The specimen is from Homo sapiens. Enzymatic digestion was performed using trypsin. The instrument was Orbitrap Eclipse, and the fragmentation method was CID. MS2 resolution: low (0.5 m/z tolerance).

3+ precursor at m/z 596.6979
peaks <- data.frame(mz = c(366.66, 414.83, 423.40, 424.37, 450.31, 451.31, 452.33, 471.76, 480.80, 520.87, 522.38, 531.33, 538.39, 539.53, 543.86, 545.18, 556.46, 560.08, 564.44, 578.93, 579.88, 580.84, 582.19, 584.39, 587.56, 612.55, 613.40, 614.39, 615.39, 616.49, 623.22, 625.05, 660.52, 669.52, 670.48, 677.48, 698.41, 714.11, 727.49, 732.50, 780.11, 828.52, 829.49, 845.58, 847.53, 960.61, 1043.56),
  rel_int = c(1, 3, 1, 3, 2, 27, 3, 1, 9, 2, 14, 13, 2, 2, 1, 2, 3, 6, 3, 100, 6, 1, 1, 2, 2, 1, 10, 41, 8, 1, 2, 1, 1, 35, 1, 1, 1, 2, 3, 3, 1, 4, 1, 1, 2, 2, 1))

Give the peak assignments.
451.31 → y1 +K[TMTpro]
614.39 → y2 +Y
727.49 → y3 +L
828.52 → y4 +T
414.83 → y4++
847.53 → b5
424.37 → b5++
960.61 → b6 +I
480.80 → b6++
531.33 → b7++ +T
669.52 → b9++ +LY
522.38 → b7-H2O++
578.93 → b8-H2O++
452.33 → y1 13C
615.39 → y2 13C

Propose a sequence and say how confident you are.
[TMTpro]-ETVNVITLYK[TMTpro] (99%)

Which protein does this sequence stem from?
Tumor susceptibility gene 101 protein (TSG101, Q99816), residues 24 to 33.

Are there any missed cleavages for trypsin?
No.

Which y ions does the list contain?
y1, y2, y3 and y4.